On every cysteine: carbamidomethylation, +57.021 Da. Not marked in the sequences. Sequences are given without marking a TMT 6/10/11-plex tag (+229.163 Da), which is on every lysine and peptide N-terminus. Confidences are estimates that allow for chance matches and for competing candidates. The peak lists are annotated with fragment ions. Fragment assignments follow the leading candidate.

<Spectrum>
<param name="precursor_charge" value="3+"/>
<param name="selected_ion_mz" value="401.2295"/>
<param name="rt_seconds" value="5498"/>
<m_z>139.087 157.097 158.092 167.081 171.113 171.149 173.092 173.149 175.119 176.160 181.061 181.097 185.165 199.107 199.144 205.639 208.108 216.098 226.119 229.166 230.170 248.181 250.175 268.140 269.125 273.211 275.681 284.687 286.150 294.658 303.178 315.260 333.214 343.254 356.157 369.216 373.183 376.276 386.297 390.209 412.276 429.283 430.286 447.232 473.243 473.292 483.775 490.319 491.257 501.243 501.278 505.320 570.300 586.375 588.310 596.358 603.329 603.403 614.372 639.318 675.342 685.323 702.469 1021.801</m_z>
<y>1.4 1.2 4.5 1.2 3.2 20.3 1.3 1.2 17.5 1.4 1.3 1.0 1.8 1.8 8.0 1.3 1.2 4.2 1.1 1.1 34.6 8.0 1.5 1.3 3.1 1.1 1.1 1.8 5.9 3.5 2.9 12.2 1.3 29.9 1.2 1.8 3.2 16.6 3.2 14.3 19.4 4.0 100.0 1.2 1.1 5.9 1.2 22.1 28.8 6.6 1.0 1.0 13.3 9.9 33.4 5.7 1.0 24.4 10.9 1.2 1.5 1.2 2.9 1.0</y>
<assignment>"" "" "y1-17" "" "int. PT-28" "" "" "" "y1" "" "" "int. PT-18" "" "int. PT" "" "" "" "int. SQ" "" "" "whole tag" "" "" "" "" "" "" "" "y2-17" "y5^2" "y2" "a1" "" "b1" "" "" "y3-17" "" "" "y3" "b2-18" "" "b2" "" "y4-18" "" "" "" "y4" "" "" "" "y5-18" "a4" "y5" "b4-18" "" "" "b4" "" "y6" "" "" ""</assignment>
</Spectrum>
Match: LSPSPTSQR
Assignment confidence: very strong, 99%
Could also be: none
Modifications: only the fixed ones | Formula: C48[13C]4H89N14[15N]O17 | Theoretical neutral mass: 1200.6665 Da | Precursor mass error: +0.1 ppm | Backbone bonds with an ion: 8 of 8 | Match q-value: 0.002 | From protein: Prelamin-A/C (LMNA, P02545) | Residues: 389-397 | Observed mass: 1200.667 Da | Order taken from the database: none

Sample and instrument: The biological material was derived from Homo sapiens. Sample conditions: material: lung tissue; clinical group: never-smoker lung adenocarcinoma without EGFR or ALK alteration; extract: tryptic peptides, high-pH reversed-phase fraction, global proteome; fraction: 22. Cleavage enzyme: trypsin. The fragmentation method was HCD, and the measurements were made on Q Exactive.